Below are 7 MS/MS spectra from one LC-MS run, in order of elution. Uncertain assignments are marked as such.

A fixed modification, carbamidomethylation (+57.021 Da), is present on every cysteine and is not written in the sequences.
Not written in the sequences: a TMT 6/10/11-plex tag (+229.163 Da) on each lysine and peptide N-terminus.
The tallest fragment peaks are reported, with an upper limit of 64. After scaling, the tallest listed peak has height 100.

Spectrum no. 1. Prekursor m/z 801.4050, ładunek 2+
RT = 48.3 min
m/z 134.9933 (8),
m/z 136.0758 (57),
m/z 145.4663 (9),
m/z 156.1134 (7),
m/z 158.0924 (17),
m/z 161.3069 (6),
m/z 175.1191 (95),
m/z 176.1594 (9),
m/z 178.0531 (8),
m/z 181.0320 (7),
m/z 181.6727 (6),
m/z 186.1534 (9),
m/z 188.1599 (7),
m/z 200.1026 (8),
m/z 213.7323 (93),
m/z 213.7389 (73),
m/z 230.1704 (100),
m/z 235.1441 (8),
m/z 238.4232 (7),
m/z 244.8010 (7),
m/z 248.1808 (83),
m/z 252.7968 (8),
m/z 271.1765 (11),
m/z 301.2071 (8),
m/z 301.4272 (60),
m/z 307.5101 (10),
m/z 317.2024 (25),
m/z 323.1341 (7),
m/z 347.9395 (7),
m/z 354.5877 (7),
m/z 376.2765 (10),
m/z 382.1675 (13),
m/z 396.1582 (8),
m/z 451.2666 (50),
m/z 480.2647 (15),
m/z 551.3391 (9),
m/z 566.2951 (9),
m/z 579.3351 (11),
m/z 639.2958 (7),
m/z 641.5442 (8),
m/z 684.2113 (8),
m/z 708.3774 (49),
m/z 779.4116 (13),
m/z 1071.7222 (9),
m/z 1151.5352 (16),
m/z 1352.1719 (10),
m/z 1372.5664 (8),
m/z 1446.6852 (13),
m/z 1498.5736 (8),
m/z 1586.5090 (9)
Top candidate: SYVEAQEDYLR
Match confidence: 99%
Formula: C68[13C]4H109N16[15N]O24 | Precursor mass error: +1.2 ppm | Intensity explained: 46% | From protein: Nuclear receptor corepressor 2 (Ncor2, Q9WU42)
Explained peaks: cleaved tag at 230.1704 | y1 at 175.1191 | immonium Y at 136.0758 | y3 at 451.2666 | b4 at 708.3774 | b1 at 317.2024 | y1-NH3 at 158.0924 | b8 at 1151.5352 | b2 at 480.2647 | b5 at 779.4116 | b3 at 579.3351 | y2-NH3 at 271.1765 | y4 at 566.2951 | a3 at 551.3391

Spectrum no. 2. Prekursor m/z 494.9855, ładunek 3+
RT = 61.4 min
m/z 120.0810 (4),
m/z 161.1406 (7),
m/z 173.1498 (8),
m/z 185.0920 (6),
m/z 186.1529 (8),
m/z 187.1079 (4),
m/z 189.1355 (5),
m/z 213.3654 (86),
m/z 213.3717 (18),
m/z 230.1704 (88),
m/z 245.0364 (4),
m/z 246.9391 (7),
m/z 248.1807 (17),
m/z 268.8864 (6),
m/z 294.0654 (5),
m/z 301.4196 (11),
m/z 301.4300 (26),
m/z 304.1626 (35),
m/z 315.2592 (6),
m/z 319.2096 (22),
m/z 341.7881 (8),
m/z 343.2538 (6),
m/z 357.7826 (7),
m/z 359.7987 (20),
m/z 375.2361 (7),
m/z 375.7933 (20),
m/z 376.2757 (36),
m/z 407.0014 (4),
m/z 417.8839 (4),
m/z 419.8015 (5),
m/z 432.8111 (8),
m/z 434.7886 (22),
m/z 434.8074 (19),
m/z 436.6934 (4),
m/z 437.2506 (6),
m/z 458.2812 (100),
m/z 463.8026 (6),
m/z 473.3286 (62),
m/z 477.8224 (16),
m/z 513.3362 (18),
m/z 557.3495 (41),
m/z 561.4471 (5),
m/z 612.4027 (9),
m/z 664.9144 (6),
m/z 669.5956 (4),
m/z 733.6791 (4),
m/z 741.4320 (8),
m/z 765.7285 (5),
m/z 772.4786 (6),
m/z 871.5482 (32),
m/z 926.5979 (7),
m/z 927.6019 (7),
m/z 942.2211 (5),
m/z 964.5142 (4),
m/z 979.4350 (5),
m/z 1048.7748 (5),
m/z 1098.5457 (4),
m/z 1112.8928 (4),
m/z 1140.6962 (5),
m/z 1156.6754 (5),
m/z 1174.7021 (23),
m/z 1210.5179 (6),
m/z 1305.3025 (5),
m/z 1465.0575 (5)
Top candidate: IDVPSLRPK
Match confidence: 99%
Formula: C62[13C]8H121N15[15N]2O17 | Precursor mass error: +0.8 ppm | Intensity explained: 42% | From protein: Protein-glutamine gamma-glutamyltransferase E (Tgm3, Q08189)
Explained peaks: b2 at 458.2812 | cleaved tag at 230.1704 | y2 at 473.3286 | b3 at 557.3495 | y1 at 376.2757 | y7++ at 513.3362 | y3-NH3 at 612.4027 | b5 at 741.4320 | y6 13C at 927.6019 | y6 at 926.5979 | a1 at 315.2592 | y6++ at 463.8026 | b1 at 343.2538 | y8 at 1140.6962

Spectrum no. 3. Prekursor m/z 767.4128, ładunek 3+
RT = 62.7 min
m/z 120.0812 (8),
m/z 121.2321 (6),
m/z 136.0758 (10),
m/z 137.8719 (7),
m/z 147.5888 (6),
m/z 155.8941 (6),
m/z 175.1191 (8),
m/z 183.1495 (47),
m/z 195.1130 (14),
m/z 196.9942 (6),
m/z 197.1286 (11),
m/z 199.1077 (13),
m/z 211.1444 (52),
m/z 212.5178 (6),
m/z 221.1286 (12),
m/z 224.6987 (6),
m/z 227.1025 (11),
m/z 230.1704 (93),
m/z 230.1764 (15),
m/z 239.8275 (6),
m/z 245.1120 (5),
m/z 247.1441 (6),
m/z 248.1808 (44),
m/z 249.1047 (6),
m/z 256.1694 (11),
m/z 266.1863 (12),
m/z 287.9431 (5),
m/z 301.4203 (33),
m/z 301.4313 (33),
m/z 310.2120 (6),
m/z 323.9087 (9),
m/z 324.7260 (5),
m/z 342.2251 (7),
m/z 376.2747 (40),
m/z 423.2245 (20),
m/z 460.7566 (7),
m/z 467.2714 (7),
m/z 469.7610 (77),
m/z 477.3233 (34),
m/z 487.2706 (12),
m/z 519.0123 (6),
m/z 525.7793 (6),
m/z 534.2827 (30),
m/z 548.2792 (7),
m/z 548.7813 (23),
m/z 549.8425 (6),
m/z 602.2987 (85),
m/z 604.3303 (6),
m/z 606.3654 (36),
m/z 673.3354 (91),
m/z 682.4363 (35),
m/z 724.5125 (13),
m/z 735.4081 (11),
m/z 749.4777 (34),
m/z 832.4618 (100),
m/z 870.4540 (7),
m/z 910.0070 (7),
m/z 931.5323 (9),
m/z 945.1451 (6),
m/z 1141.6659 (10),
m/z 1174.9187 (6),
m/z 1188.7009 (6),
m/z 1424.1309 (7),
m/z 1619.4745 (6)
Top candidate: QEDAPM(ox)IEPLVPEETK
Match confidence: 99%
Formula: C95[13C]8H168N20[15N]2O34S | Precursor mass error: +6.2 ppm | Intensity explained: 41% | From protein: Band 4.1-like protein 3 (Epb41l3, Q9WV92)
Explained peaks: y5 at 832.4618 | cleaved tag at 230.1704 | b4 at 673.3354 | b3 at 602.2987 | y1 at 376.2747 | y3 at 606.3654 | y2 at 477.3233 | b2 at 487.2706 | y4 at 735.4081 | y8 at 1141.6659 | y6 at 931.5323 | int(PLV) at 310.2120

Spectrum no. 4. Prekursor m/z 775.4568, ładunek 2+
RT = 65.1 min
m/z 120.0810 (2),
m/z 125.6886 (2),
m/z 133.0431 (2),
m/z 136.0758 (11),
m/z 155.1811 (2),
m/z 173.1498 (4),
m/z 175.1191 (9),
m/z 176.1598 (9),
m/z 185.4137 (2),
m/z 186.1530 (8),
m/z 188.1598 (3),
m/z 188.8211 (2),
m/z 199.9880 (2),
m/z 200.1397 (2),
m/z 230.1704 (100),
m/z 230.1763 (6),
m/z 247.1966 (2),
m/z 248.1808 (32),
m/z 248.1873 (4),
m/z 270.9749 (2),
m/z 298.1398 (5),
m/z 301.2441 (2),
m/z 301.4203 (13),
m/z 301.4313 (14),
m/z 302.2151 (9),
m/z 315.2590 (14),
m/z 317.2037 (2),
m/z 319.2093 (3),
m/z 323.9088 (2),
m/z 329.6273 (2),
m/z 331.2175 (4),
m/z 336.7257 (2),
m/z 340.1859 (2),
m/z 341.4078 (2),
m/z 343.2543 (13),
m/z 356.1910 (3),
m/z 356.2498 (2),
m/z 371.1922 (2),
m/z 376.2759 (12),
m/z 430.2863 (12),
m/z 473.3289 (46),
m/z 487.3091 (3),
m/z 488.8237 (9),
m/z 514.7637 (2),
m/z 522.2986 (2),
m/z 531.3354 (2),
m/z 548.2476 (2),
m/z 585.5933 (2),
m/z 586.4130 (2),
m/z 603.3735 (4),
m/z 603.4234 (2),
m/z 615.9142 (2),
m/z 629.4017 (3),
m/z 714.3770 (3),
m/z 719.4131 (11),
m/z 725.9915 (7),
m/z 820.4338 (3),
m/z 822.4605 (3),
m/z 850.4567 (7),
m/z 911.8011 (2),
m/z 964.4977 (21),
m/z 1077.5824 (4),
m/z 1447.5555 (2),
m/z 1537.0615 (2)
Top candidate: LSTSTMNLPK
Match confidence: 99%
Formula: C62[13C]8H122N14[15N]2O20S | Precursor mass error: +2.5 ppm | Intensity explained: 53% | From protein: MAP7 domain-containing protein 2 (Map7d2, A2AG50)
Explained peaks: cleaved tag at 230.1704 | y2 at 473.3289 | b7 at 964.4977 | a1 at 315.2590 | b1 at 343.2543 | b2 at 430.2863 | y1 at 376.2759 | b5 at 719.4131 | b6 at 850.4567 | b8 at 1077.5824 | a6 at 822.4605 | y3 at 586.4130 | b3 at 531.3354

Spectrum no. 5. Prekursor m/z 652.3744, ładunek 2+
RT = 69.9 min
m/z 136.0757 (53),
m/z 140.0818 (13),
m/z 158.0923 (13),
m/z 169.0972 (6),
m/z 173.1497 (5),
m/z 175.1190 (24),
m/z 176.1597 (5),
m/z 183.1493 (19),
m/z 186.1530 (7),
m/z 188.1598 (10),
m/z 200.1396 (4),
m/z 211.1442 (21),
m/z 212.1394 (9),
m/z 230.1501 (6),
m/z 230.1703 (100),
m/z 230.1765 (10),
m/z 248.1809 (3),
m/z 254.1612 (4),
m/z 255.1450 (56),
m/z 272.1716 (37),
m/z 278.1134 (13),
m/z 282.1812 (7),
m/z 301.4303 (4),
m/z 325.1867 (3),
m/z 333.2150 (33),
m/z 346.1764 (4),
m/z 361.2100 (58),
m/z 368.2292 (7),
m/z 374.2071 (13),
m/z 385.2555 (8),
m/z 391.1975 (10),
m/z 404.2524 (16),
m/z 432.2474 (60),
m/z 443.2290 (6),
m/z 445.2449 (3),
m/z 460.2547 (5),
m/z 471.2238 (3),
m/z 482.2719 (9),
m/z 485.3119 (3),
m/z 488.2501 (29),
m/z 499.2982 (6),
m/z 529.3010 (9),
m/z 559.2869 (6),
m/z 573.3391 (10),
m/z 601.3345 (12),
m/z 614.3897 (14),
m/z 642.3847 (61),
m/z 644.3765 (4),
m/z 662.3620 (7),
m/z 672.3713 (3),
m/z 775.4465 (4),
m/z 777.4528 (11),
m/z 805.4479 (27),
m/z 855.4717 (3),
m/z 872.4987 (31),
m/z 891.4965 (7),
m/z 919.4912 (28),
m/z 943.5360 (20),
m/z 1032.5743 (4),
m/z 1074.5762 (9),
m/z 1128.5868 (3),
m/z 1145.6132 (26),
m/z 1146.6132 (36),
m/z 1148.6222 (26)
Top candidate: MAPLYNLPR
Match confidence: 99%
Formula: C57[13C]4H99N14[15N]O14S | Precursor mass error: +1.6 ppm | Intensity explained: 79%
Explained peaks: cleaved tag at 230.1703 | b4 at 642.3847 | b2 at 432.2474 | b1 at 361.2100 | y2-NH3 at 255.1450 | immonium Y at 136.0757 | y2 at 272.1716 | a1 at 333.2150 | y7 at 872.4987 | int(PLYN) at 488.2501 | b6 at 919.4912 | b5 at 805.4479 | y1 at 175.1190 | int(PL) at 211.1442 | y8 at 943.5360 | int(PL-CO) at 183.1493 | a2 at 404.2524 | a4 at 614.3897 | int(YN) at 278.1134 | y1-NH3 at 158.0923 | int(PLY) at 374.2071 | int(PLYNL) at 601.3345 | a5 at 777.4528 | int(LYN) at 391.1975 | b3 at 529.3010 | y4-NH3 at 482.2719 | y3 at 385.2555 | y5 at 662.3620 | int(APL) at 282.1812 | y3-NH3 at 368.2292 | a6 at 891.4965 | int(AP) at 169.0972 | y4 at 499.2982 | y6 at 775.4465 | y2-H2O at 254.1612 | b7 at 1032.5743 | int(APLY) at 445.2449 | int(NLP) at 325.1867 | y7-NH3 at 855.4717

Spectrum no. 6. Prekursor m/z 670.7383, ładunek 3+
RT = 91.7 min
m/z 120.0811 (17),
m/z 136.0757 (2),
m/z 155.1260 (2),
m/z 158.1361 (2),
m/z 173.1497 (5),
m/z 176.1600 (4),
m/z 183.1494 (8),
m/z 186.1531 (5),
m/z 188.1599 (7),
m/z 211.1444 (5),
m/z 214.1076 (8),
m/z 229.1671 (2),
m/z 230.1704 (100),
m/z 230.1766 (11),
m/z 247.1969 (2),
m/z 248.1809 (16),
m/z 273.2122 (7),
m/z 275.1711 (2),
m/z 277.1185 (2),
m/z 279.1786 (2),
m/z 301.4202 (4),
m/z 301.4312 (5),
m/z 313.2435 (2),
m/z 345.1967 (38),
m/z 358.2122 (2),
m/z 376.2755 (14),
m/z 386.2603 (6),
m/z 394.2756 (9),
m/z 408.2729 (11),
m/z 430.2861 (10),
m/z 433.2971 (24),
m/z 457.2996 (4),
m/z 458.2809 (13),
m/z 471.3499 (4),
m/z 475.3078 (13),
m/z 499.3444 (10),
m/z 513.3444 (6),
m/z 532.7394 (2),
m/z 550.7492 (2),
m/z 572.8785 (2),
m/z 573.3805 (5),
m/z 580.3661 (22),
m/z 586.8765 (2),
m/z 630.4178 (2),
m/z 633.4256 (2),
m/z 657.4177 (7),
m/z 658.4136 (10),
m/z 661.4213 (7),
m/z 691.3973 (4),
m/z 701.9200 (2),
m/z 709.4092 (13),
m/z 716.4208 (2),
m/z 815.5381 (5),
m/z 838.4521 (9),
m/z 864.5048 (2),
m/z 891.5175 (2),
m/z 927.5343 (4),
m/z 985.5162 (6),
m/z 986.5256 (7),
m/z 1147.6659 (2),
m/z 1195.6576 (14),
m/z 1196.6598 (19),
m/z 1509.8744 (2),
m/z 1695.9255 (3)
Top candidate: DLKPLFEEFGK
Match confidence: 99%
Formula: C87[13C]12H155N16[15N]3O24 | Precursor mass error: +6.2 ppm | Intensity explained: 62% | From protein: CUGBP Elav-like family member 4 (Celf4, Q7TSY6)
Explained peaks: cleaved tag at 230.1704 | b1 at 345.1967 | y2 at 433.2971 | y3 at 580.3661 | y8 13C at 1196.6598 | immonium F at 120.0811 | y1 at 376.2755 | y8 at 1195.6576 | b2 at 458.2809 | y4 at 709.4092 | b3++ at 408.2729 | a2 at 430.2861 | y5 at 838.4521 | y6 13C at 986.5256 | y6 at 985.5162 | b5++ at 513.3444 | b3 at 815.5381 | y4-H2O at 691.3973 | b6++ at 586.8765 | int(PLF) at 358.2122

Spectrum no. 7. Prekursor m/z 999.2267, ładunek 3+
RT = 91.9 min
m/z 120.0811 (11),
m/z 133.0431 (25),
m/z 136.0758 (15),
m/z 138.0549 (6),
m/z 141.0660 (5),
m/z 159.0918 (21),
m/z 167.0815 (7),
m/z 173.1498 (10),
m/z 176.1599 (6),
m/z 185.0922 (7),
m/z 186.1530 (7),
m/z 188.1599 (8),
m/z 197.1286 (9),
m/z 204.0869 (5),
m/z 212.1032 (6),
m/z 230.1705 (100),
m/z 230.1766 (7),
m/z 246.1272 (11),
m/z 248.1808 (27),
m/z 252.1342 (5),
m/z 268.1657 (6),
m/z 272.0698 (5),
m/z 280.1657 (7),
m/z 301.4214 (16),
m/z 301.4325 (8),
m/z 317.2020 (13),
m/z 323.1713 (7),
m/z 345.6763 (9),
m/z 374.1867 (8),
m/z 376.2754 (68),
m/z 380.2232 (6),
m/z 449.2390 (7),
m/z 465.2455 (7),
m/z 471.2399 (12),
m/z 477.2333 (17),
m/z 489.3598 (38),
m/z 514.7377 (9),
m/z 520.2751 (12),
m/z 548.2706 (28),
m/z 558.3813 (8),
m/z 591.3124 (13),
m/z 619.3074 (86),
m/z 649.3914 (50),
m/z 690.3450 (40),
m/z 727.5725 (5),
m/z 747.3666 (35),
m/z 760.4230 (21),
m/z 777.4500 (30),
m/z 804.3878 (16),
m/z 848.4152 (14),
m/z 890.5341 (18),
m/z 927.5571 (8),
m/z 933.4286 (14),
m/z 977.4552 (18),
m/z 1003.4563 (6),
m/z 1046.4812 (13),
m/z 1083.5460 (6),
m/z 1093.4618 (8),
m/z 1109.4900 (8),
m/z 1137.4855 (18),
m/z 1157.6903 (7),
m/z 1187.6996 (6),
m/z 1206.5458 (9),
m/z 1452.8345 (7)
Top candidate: NSGMPPGAAAIAVLPVTLDTPM(ox)NRK
Match confidence: 60%
Other possibilities: something else, 40%
Explained peaks: cleaved tag at 230.1705 | b4 at 619.3074 | y1 at 376.2754 | a4 at 591.3124 | b3-NH3 at 471.2399 | y6-CH4SO at 927.5571 | y11-CH4SO at 1452.8345 | b10 at 1083.5460

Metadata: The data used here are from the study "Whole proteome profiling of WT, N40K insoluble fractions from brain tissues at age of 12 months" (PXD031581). Biological source: Mus musculus. Peptides were generated by digestion with trypsin. Recorded with HCD fragmentation (instrument: Q Exactive HF).